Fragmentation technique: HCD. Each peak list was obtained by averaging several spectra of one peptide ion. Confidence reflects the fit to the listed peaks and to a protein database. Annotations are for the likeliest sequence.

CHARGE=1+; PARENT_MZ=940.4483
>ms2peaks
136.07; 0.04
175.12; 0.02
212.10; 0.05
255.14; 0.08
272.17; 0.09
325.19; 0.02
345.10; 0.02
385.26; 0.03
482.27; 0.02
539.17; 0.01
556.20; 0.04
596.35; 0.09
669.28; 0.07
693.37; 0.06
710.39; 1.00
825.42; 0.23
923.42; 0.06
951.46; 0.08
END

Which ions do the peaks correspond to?
ion	m/z
y1	175.12
y2	272.17
y3	385.26
y5	596.35
y6	710.39
y7	825.42
b3	345.10
b5	556.20
b6	669.28
y4-17	482.27
y6-17	693.37
b5-17	539.17
parent-17	923.42
int(NP)	212.10
int(PNL)	325.19

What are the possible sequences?
DDNPNLPR - almost certain, 99%

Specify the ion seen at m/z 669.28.
m/z 669.28 corresponds to b6, i.e. the first 6 residues (DDNPNL), charge 1+.

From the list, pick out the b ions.
b3, b5 and b6.

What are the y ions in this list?
y1, y2, y3, y5, y6 and y7.